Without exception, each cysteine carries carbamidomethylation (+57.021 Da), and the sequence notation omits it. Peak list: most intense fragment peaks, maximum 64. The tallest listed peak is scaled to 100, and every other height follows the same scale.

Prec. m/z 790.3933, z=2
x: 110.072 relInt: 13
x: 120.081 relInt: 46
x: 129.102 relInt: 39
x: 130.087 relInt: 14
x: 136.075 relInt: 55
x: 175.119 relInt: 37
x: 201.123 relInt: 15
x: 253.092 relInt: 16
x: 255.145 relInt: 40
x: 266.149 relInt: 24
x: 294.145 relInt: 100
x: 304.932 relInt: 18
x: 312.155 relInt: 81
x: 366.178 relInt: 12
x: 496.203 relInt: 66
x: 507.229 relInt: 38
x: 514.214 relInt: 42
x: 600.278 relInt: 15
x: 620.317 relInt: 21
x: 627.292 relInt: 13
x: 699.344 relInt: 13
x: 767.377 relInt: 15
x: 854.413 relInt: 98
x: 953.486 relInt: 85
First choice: (pyro)-QTVSDIVSFLHDHV
Est. probability: 0.99
Also possible: none found
Mods: cyclisation to pyroglutamate on the N-terminus
Chemical formula: C71H106N18O23
Calculated monoisotopic mass: 1578.7678 Da
Mass error: +2.7 ppm
Intensity explained: 77%
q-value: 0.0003
Residues whose order the peaks leave open: Q1-V3, S4-D5, H11-D12, H13-V14
Fragment assignments: Imm-H (110.072); Imm-F (120.081); internal TV (201.123); internal HD (253.092); y2 (255.145); b3-H2O (294.145); b3 (312.155); internal LHD (366.178); b5-H2O (496.203); y4 (507.229); b5 (514.214); y5 (620.317); b6 (627.292); y6 (767.377); y7 (854.413); y8 (953.486)

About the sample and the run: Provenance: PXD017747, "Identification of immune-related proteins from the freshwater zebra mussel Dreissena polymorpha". The sample was obtained from Dreissena polymorpha. Enzymatic digestion was performed using trypsin. Which instrument? Q Exactive HF.